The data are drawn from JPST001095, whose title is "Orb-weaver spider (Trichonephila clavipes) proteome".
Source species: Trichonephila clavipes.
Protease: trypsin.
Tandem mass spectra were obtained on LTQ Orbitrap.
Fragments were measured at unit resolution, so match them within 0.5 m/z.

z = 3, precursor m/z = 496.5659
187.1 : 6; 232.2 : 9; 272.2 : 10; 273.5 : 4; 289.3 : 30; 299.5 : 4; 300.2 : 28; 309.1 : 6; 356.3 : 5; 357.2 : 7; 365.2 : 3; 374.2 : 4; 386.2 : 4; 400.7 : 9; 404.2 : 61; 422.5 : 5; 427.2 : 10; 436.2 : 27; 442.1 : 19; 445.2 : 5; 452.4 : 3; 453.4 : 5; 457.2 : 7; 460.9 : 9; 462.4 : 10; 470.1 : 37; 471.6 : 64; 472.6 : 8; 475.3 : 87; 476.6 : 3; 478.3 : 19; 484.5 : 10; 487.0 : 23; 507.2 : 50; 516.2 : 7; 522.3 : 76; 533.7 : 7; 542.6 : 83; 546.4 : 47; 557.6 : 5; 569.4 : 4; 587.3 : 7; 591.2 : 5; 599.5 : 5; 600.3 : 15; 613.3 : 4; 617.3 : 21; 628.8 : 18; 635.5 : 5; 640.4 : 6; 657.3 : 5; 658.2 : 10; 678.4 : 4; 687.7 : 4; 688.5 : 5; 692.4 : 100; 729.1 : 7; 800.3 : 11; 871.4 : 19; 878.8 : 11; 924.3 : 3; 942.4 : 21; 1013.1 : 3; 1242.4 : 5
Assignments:
* 232.2 = y2
* 289.3 = y3
* 404.2 = y4
* 475.3 = y5
* 546.4 = y6
* 617.3 = y7
* 688.5 = y8
* 487.0 = y12^2
* 522.3 = y13^2
* 374.2 = b5
* 445.2 = b6
* 516.2 = b7
* 587.3 = b8
* 658.2 = b9
* 365.2 = b10^2
* 800.3 = b11
* 400.7 = b11^2
* 871.4 = b12
* 436.2 = b12^2
* 942.4 = b13
* 471.6 = b13^2
* 507.2 = b14^2
* 542.6 = b15^2
* 628.8 = b17^2
* 657.3 = b18^2
* 272.2 = y3-NH3
* 386.2 = y4-H2O
* 457.2 = y5-H2O
* 599.5 = y7-H2O
* 678.4 = y17-H2O^2
* 569.4 = b8-H2O
* 640.4 = b9-H2O
* 427.2 = b6-H2O or b12-H2O^2
* 600.3 = b16^2 or y7-NH3
Call: GGDSGAAAAAAAAAADGGR, secure
Mods: none; Error: -0.1 ppm; Intensity explained: 69%; Protein match: Major ampullate spidroin 3B variant 3 (MaSp3B3, A0A8X6WIM3); Taxon: Trichonephila clavipes; Order not fixed by the main ion series: G1-G5